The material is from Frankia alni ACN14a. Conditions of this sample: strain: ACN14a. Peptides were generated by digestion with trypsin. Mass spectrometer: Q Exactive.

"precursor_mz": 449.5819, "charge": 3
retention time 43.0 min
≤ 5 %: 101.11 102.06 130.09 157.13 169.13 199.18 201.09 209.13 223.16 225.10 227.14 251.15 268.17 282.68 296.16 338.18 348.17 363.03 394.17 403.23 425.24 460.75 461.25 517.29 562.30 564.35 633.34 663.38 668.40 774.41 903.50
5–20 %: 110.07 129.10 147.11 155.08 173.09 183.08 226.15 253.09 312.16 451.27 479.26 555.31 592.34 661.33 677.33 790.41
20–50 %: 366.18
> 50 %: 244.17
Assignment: EALLDHIPVDPK
Confidence in the match: 0.99
Mods: none | Chemical formula: C61H99N15O19 | Theoretical neutral mass: 1345.7242 Da | Mass error: -0.2 ppm | Matched intensity: 80% | Bond coverage: 8 of 11 | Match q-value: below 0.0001 | From protein: 6-phosphogluconolactonase (devB, Q0RH15) | Protein positions: 93-104
Interpreted peaks:
147.11 y1 +K
244.17 y2 +P
555.31 y5 +PVD
668.40 y6 +I
403.23 y7++ +H
460.75 y8++ +D
517.29 y9++ +L
201.09 b2 +EA
129.10 y1-H2O
130.09 y1-NH3
226.15 y2-H2O
227.14 y2-NH3
183.08 b2-H2O
296.16 b3-H2O
661.33 b6-H2O
774.41 b7-H2O
102.06 a1
173.09 a2
223.16 internal HI-CO
225.10 internal DH-CO
251.15 internal HI
253.09 internal DH
312.16 internal PVD
366.18 internal LDH
425.24 internal IPVD
479.26 internal LLDH
101.11 Imm-K
110.07 Imm-H